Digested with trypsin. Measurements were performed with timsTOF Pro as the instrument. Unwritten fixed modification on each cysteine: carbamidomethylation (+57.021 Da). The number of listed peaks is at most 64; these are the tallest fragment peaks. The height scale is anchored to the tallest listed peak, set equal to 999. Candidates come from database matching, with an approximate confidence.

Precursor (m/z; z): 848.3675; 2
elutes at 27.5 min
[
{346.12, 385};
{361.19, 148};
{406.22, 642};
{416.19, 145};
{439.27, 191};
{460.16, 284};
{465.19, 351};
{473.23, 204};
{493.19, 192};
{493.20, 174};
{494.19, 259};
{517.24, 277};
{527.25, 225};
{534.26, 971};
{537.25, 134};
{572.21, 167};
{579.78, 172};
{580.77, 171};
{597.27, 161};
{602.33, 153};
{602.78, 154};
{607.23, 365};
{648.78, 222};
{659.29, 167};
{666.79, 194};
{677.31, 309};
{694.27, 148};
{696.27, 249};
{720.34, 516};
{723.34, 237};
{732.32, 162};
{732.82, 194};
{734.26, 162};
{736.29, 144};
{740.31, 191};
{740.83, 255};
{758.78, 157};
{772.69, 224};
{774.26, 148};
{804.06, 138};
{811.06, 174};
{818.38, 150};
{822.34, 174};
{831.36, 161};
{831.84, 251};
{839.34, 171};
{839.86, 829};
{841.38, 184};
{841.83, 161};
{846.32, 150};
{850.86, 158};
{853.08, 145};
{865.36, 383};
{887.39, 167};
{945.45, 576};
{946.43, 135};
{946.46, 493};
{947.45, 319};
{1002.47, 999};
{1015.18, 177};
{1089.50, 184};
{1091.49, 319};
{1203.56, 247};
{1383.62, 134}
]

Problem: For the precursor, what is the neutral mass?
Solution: 1694.720 Da, the result of (m/z minus 1.00728) times 2.

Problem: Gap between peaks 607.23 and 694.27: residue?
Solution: The spacing of 87.04 matches serine (S), whose residue mass is 87.03.

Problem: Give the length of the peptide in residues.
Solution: Its length is 14 residues.

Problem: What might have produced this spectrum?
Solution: SEEFNSGPQWQCVK
ID confidence: near certain

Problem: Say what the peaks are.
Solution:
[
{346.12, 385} b3;
{361.19, 148} ?;
{406.22, 642} y3;
{416.19, 145} ?;
{439.27, 191} ?;
{460.16, 284} ?;
{465.19, 351} a4;
{473.23, 204} y7(2+);
{493.19, 192} ?;
{493.20, 174} b4;
{494.19, 259} ?;
{517.24, 277} y4-NH3;
{527.25, 225} ?;
{534.26, 971} y4;
{537.25, 134} ?;
{572.21, 167} ?;
{579.78, 172} ?;
{580.77, 171} ?;
{597.27, 161} ?;
{602.33, 153} ?;
{602.78, 154} ?;
{607.23, 365} b5;
{648.78, 222} ?;
{659.29, 167} ?;
{666.79, 194} y11-H2O(2+);
{677.31, 309} ?;
{694.27, 148} b6;
{696.27, 249} ?;
{720.34, 516} y5;
{723.34, 237} ?;
{732.32, 162} ?;
{732.82, 194} ?;
{734.26, 162} b7-NH3;
{736.29, 144} ?;
{740.31, 191} ?;
{740.83, 255} ?;
{758.78, 157} ?;
{772.69, 224} ?;
{774.26, 148} ?;
{804.06, 138} ?;
{811.06, 174} ?;
{818.38, 150} ?;
{822.34, 174} ?;
{831.36, 161} ?;
{831.84, 251} ?;
{839.34, 171} ?;
{839.86, 829} parent-NH3(2+);
{841.38, 184} ?;
{841.83, 161} ?;
{846.32, 150} ?;
{850.86, 158} ?;
{853.08, 145} ?;
{865.36, 383} ?;
{887.39, 167} ?;
{945.45, 576} y7;
{946.43, 135} ?;
{946.46, 493} ?;
{947.45, 319} ?;
{1002.47, 999} y8;
{1015.18, 177} ?;
{1089.50, 184} y9;
{1091.49, 319} ?;
{1203.56, 247} y10;
{1383.62, 134} ?
]